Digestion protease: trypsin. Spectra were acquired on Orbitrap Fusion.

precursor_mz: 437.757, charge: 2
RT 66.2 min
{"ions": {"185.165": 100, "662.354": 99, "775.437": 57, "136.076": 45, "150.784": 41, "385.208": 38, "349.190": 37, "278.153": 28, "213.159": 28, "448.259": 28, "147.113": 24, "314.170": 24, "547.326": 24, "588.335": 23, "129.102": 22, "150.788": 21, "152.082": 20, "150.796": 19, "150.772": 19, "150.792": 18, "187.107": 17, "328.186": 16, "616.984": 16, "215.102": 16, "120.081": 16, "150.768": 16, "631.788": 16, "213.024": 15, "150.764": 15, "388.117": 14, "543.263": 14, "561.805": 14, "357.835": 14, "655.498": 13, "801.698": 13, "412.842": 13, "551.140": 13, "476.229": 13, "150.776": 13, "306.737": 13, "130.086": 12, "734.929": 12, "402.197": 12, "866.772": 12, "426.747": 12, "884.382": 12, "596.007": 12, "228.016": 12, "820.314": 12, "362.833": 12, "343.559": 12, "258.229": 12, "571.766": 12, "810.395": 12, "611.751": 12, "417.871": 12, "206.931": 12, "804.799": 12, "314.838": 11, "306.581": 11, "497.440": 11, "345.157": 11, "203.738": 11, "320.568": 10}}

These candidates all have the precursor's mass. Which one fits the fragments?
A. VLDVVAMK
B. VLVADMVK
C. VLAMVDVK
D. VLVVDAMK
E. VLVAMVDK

Select A (VLDVVAMK). Totals of matched b and y ions: 9 for A, 4 for B, 4 for C, 6 for D and 4 for E.

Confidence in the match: confident, 99%
What each peak is:
y1-H2O: 129.102
y1-NH3: 130.086
y1: 147.113
a2: 185.165
b2: 213.159
y2: 278.153
internal DVV: 314.170
b3: 328.186
y3: 349.190
internal DVVA: 385.208
y4: 448.259
y5: 547.326
y6: 662.354
y7: 775.437